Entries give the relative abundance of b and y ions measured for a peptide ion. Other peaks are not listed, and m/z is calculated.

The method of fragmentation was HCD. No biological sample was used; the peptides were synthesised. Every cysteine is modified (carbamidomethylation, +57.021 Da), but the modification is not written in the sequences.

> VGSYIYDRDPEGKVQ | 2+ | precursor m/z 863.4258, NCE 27
147.076[9] "y1";
157.097[3] "b2";
244.129[9] "b3";
246.145[18] "y2";
374.240[7] "y3";
407.193[11] "b4";
431.261[17] "y4";
464.746[1] "y8++";
520.277[9] "b5";
603.791[2] "y10++";
648.299[2] "b11++";
657.357[36] "y6";
660.333[3] "y11++";
676.810[2] "b12++";
683.340[5] "b6";
740.857[44] "b13++";
741.865[5] "y12++";
772.384[3] "y7";
785.381[6] "y13++";
790.391[100] "b14++";
798.367[11] "b7";
813.892[7] "y14++";
928.485[10] "y8";
954.468[4] "b8";
1043.512[6] "y9";
1069.495[46] "b9";
1166.548[1] "b10";
1206.575[17] "y10";
1295.590[17] "b11";
1319.659[6] "y11";
1352.612[10] "b12";
1480.707[10] "b13";
1579.775[2] "b14"

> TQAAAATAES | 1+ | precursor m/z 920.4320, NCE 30
230.114[37] "b2";
301.151[54] "b3";
306.130[12] "y3";
372.188[100] "b4";
443.225[68] "b5";
478.214[10] "y5";
549.251[10] "y6";
615.310[19] "b7";
620.289[5] "y7"

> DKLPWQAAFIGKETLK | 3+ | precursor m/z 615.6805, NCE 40
147.113[100] "y1";
244.129[66] "b2";
260.197[90] "y2";
320.676[14] "b5++";
338.205[26] "y6++";
357.213[36] "b3";
361.245[36] "y3";
384.706[8] "b6++";
394.747[4] "y7++";
420.224[9] "b7++";
454.266[11] "b4";
490.287[15] "y4";
618.382[10] "y5";
640.345[10] "b5";
675.404[62] "y6";
696.388[6] "y12++";
744.914[11] "y13++";
788.488[31] "y7";
839.441[7] "b7";
935.556[20] "y8";
1006.593[16] "y9";
1077.630[23] "y10";
1205.689[7] "y11"

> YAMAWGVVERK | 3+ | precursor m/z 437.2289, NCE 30
147.113[4] "y1";
235.108[30] "b2";
266.166[8] "y4++";
303.214[13] "y2";
344.211[7] "y6++";
366.148[4] "b3";
432.257[21] "y3";
437.251[58] "y7++";
472.769[29] "y8++";
531.325[60] "y4";
538.289[28] "y9++";
573.808[26] "y10++";
630.393[20] "y5";
680.286[6] "b6";
687.415[100] "y6";
873.494[41] "y7";
944.531[25] "y8"

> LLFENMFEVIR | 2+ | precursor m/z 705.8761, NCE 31
175.119[11] "y1";
227.175[66] "b2";
288.203[12] "y2";
374.244[11] "b3";
387.271[12] "y3";
516.314[18] "y4";
592.792[6] "y9++";
663.382[48] "y5";
794.423[25] "y6";
908.466[62] "y7";
1037.508[54] "y8";
1184.577[100] "y9";
1297.661[10] "y10"

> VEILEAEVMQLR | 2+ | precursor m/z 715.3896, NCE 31
175.119[12] "y1";
229.118[100] "b2";
288.203[8] "y2";
342.202[48] "b3";
416.262[11] "y3";
455.286[5] "b4";
547.302[24] "y4";
584.329[3] "b5";
646.370[26] "y5";
655.366[3] "b6";
775.413[35] "y6";
784.409[3] "b7";
846.450[73] "y7";
975.493[95] "y8";
1088.577[64] "y9";
1201.661[27] "y10";
1330.703[2] "y11"